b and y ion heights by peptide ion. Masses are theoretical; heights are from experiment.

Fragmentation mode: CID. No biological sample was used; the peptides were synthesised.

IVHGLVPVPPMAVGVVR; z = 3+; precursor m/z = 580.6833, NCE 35
175.119/1 (y1)
187.132/1 (y3(2+))
204.124/1 (b4(2+))
213.160/1 (b2)
265.176/1 (y5(2+))
274.187/1 (y2)
310.200/1 (b6(2+))
350.219/1 (b3)
358.726/4 (b7(2+))
366.215/1 (y7(2+))
373.256/1 (y3)
407.240/1 (b4)
408.261/6 (b8(2+))
414.742/1 (y8(2+))
430.277/3 (y4)
456.787/9 (b9(2+))
463.268/100 (y9(2+))
520.324/5 (b5)
529.346/2 (y5)
600.383/2 (y6)
606.352/2 (b12(2+))
619.393/5 (b6)
655.886/5 (b13(2+))
667.405/1 (y13(2+))
684.397/2 (b14(2+))
695.916/8 (y14(2+))
716.445/1 (b7)
731.423/4 (y7)
764.445/4 (y15(2+))
783.465/1 (b16(2+))
813.979/2 (y16(2+))
815.514/51 (b8)
828.476/8 (y8)
912.567/1 (b9)
925.529/5 (y9)
1009.619/1 (b10)
1024.597/1 (y10)
1121.650/1 (y11)
1140.660/1 (b11)
1333.802/1 (y13)

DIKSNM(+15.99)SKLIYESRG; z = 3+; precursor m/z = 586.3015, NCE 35
179.110/1 (b3(2+))
229.118/6 (b2)
232.140/1 (y2)
306.143/2 (y5(2+))
319.172/25 (y3)
353.165/2 (b6(2+))
357.213/3 (b3)
362.685/2 (y6(2+))
419.227/5 (y7(2+))
444.245/4 (b4)
448.215/17 (y4)
460.729/8 (b8(2+))
483.274/11 (y8(2+))
517.271/20 (b9(2+))
526.790/14 (y9(2+))
558.288/24 (b5)
573.813/20 (b10(2+))
600.308/5 (y10(2+))
611.278/82 (y5)
655.345/8 (b11(2+))
657.330/11 (y11(2+))
700.846/100 (y12(2+))
705.324/6 (b6)
719.866/8 (b12(2+))
724.362/48 (y6)
763.382/3 (b13(2+))
764.893/76 (y13(2+))
792.356/7 (b7)
821.435/2 (y14(2+))
837.446/30 (y7)
841.433/2 (b14(2+))
920.451/8 (b8)
965.541/2 (y8)
1033.535/1 (b9)
1052.573/1 (y9)
1146.619/1 (b10)
1199.609/1 (y10)
1309.682/1 (b11)
1313.652/1 (y11)

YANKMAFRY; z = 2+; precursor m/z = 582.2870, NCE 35
182.081/1 (y1)
235.108/10 (b2)
239.126/1 (b4(2+))
338.182/6 (y2)
340.165/1 (b6(2+))
344.168/1 (y5(2+))
349.151/10 (b3)
408.215/5 (y6(2+))
413.699/1 (b7(2+))
465.237/30 (y7(2+))
477.246/12 (b4)
485.251/18 (y3)
491.750/28 (b8(2+))
500.755/54 (y8(2+))
556.288/62 (y4)
608.286/15 (b5)
679.323/7 (b6)
687.328/100 (y5)
815.423/20 (y6)
826.392/3 (b7)
929.466/15 (y7)
982.493/1 (b8)
1000.503/2 (y8)

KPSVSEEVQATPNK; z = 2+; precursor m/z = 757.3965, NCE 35
226.155/9 (b2)
261.156/3 (y2)
313.187/2 (b3)
358.208/56 (y3)
379.190/1 (b7(2+))
379.214/1 (y7(2+))
412.255/6 (b4)
443.735/1 (y8(2+))
459.256/17 (y4)
499.287/3 (b5)
508.256/1 (y9(2+))
528.272/1 (b10(2+))
530.293/9 (y5)
551.772/1 (y10(2+))
578.796/1 (b11(2+))
601.307/2 (y11(2+))
627.322/22 (b12(2+))
628.330/11 (b6)
644.823/2 (y12(2+))
658.352/14 (y6)
684.344/14 (b13(2+))
693.349/100 (y13(2+))
856.441/13 (b8)
886.463/12 (y8)
984.500/13 (b9)
1015.505/11 (y9)
1055.537/21 (b10)
1102.537/38 (y10)
1156.584/88 (b11)
1201.606/13 (y11)
1253.637/5 (b12)
1288.638/30 (y12)
1367.680/5 (b13)
1385.691/23 (y13)

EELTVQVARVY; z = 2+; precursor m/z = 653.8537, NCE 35
182.081/1 (y1)
259.092/6 (b2)
281.150/27 (y2)
368.211/1 (y6(2+))
372.177/6 (b3)
417.745/1 (y7(2+))
437.251/73 (y3)
468.269/1 (y8(2+))
473.224/6 (b4)
508.288/58 (y4)
513.783/100 (b9(2+))
524.811/5 (y9(2+))
563.317/74 (b10(2+))
572.293/14 (b5)
589.332/1 (y10(2+))
607.356/34 (y5)
700.351/6 (b6)
735.415/82 (y6)
799.420/12 (b7)
834.483/23 (y7)
870.457/14 (b8)
935.531/18 (y8)
1026.558/49 (b9)
1048.615/9 (y9)
1125.626/14 (b10)
1177.658/1 (y10)

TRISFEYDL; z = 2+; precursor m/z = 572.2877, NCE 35
247.129/23 (y2)
258.156/7 (b2)
367.695/1 (b6(2+))
371.240/6 (b3)
410.192/20 (y3)
449.227/8 (b7(2+))
458.272/9 (b4)
506.740/100 (b8(2+))
539.235/10 (y4)
605.341/19 (b5)
686.303/6 (y5)
734.383/44 (b6)
773.335/2 (y6)
886.419/9 (y7)
897.446/48 (b7)
1012.473/38 (b8)
1042.520/1 (y8)

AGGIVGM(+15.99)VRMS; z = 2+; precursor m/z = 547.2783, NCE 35
186.087/1 (b3)
237.090/1 (y2)
299.171/7 (b4)
320.151/1 (y5(2+))
348.662/1 (y6(2+))
393.191/5 (y3)
398.196/12 (y7(2+))
398.240/12 (b5)
429.237/6 (b9(2+))
454.738/4 (y8(2+))
455.261/2 (b6)
483.249/5 (y9(2+))
492.260/5 (y4)
494.757/100 (b10(2+))
602.297/2 (b7)
639.295/3 (y5)
696.317/26 (y6)
701.365/3 (b8)
795.385/19 (y7)
857.466/7 (b9)
908.469/1 (y8)
965.491/1 (y9)
988.507/2 (b10)